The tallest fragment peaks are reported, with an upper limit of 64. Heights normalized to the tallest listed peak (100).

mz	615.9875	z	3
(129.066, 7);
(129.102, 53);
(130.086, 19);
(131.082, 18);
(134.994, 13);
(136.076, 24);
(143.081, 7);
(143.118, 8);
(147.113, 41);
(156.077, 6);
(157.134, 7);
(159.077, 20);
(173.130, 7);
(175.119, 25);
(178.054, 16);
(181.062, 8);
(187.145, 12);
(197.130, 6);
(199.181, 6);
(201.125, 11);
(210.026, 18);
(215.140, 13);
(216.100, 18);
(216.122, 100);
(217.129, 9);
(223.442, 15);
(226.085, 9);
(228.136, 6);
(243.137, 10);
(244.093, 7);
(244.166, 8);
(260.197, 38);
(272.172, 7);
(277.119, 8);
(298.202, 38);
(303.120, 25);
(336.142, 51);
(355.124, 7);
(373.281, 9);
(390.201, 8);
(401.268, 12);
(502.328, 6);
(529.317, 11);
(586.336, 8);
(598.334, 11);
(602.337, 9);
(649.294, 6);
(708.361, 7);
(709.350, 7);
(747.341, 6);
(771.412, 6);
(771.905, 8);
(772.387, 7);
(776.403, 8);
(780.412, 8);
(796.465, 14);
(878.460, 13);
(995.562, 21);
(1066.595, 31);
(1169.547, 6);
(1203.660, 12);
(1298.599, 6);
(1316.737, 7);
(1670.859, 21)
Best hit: ASQQDLHAAQFFEILK (0.99)
Mods: none; Formula: C84H128N22O25; Calculated monoisotopic mass: 1844.9421 Da; Error: -0.8 ppm; Matched intensity: 37%; Protein match: Arginine--tRNA ligase, cytoplasmic (YDR341C, Q05506); Taxon: Saccharomyces cerevisiae; Measured neutral mass: 1844.941 Da; Residues whose order the peaks leave open: A1-S2, Q4-D5, A9-Q10
Peak labels:
(129.066, 7) <?>;
(129.102, 53) <y1-H2O>;
(130.086, 19) <y1-NH3>;
(131.082, 18) <a2>;
(134.994, 13) <?>;
(136.076, 24) <?>;
(143.081, 7) <?>;
(143.118, 8) <?>;
(147.113, 41) <y1>;
(156.077, 6) <?>;
(157.134, 7) <?>;
(159.077, 20) <b2>;
(173.130, 7) <?>;
(175.119, 25) <?>;
(178.054, 16) <?>;
(181.062, 8) <?>;
(187.145, 12) <y3++>;
(197.130, 6) <?>;
(199.181, 6) <?>;
(201.125, 11) <?>;
(210.026, 18) <?>;
(215.140, 13) <?>;
(216.100, 18) <?>;
(216.122, 100) <?>;
(217.129, 9) <?>;
(223.442, 15) <?>;
(226.085, 9) <?>;
(228.136, 6) <?>;
(243.137, 10) <?>;
(244.093, 7) <?>;
(244.166, 8) <?>;
(260.197, 38) <y2>;
(272.172, 7) <?>;
(277.119, 8) <?>;
(298.202, 38) <?>;
(303.120, 25) <?>;
(336.142, 51) <?>;
(355.124, 7) <?>;
(373.281, 9) <y3>;
(390.201, 8) <?>;
(401.268, 12) <?>;
(502.328, 6) <y4>;
(529.317, 11) <?>;
(586.336, 8) <?>;
(598.334, 11) <?>;
(602.337, 9) <y10++>;
(649.294, 6) <?>;
(708.361, 7) <?>;
(709.350, 7) <?>;
(747.341, 6) <?>;
(771.412, 6) <y13-H2O++>;
(771.905, 8) <y13-NH3++>;
(772.387, 7) <?>;
(776.403, 8) <?>;
(780.412, 8) <y13++>;
(796.465, 14) <y6>;
(878.460, 13) <?>;
(995.562, 21) <y8>;
(1066.595, 31) <y9>;
(1169.547, 6) <?>;
(1203.660, 12) <y10>;
(1298.599, 6) <?>;
(1316.737, 7) <y11>;
(1670.859, 21) <y14-NH3>

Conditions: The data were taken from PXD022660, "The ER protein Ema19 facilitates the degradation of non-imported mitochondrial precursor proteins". Species listed for the study: Chlamydomonas reinhardtii and Saccharomyces cerevisiae. Experimental condition: material: cell lysate; medium: full medium with 2% glucose; extract: GFP-Trap co-immunoprecipitation, on-bead tryptic digest. Proteins were subjected to digestion with trypsin. Mass spectrometer: Q Exactive HF. Where isotope peaks gave a fragment's charge, it was converted to its singly charged m/z.